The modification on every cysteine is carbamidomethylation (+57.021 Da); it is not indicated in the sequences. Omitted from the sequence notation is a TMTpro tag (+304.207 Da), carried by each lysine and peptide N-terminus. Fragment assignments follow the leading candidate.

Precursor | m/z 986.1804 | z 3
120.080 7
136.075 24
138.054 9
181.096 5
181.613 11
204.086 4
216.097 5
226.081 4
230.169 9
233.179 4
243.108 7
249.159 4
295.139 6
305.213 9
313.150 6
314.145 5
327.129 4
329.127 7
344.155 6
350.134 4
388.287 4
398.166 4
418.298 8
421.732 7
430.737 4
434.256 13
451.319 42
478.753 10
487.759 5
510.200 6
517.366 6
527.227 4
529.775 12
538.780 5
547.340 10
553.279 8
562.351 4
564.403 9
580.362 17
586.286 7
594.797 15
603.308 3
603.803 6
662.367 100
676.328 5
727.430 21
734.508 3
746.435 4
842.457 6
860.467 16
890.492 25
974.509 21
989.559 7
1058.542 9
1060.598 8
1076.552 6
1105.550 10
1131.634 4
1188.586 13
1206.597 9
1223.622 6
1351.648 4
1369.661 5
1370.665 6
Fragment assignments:
- 451.32: y1 +K
- 580.36: y2 +E
- 727.43: y3 +F
- 890.49: y4 +Y
- 989.56: y5 +V
- 1060.60: y6 +A
- 1131.63: y7 +A
- 434.26: b1 +E
- 547.34: b2 +L
- 662.37: b3 +D
- 860.47: b5 +PT
- 974.51: b6 +N
- 1105.55: b7 +M
- 1206.60: b8 +T
- 1369.66: b9 +Y
- 562.35: y2-H2O
- 842.46: b5-H2O
- 1188.59: b8-H2O
- 1351.65: b9-H2O
- 216.10: internal TN
- 243.11: internal NQ
- 295.14: internal PTN-H2O
- 313.15: internal PTN
- 314.15: internal NQA
- 344.16: internal TNQ
- 510.20: internal NMTY
- 120.08: Imm-F
- 136.08: Imm-Y
- 305.21: tag ion
- 1370.67: b9 iso1
Peptide matches:
- ELDPTNMTYITNQAAVYFEK (99%)
Modified residues: only the fixed ones
Calculated monoisotopic mass: 2955.5185 Da
Mass error: +0.3 ppm
Explained intensity: 66%
Cleavages seen: 15 of 19
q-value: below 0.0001
Source protein: Stress-induced-phosphoprotein 1 (STIP1, P31948)
Protein positions: 253-272
Observed mass: 2955.519 Da

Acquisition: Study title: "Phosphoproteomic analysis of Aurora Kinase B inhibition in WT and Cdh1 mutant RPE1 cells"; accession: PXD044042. Species of origin: Homo sapiens. Protease for the digest: trypsin. Which instrument and fragmentation? Orbitrap Eclipse and HCD.